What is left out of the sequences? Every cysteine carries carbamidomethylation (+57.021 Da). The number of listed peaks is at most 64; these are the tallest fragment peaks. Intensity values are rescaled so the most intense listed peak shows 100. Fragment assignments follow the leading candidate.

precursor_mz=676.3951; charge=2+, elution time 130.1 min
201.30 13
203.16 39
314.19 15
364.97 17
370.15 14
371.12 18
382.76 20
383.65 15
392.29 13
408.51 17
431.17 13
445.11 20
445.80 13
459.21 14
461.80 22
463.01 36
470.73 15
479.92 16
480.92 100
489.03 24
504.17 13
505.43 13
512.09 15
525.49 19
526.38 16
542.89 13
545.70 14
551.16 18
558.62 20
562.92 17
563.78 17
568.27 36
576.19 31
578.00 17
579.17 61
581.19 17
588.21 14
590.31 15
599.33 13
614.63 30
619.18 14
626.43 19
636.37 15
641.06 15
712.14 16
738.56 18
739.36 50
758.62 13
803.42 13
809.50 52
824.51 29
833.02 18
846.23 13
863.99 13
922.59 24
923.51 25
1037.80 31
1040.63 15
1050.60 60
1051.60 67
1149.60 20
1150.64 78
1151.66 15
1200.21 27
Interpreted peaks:
- y2, 203.16
- b5, 568.27
- b7, 738.56
- b8, 809.50
- b9, 922.59
- b11, 1050.60
- b12, 1149.60
- a3, 314.19
Assignment: ILDPEGLALGAVIA (0.65)
Neutral mass: 1350.776 Da

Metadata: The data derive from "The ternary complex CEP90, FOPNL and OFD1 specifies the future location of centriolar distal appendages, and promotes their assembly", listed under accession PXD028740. Sample origin: Homo sapiens. Experimental condition: strain: HEK293 Flp-In T-REx; material: centrosome-nucleus complexes; extract: streptavidin pull-down (BioID). Peptides were produced with trypsin as the protease. How were the spectra acquired? On Orbitrap Fusion, using CID. Low-resolution MS/MS; allow 0.5 m/z on fragment masses.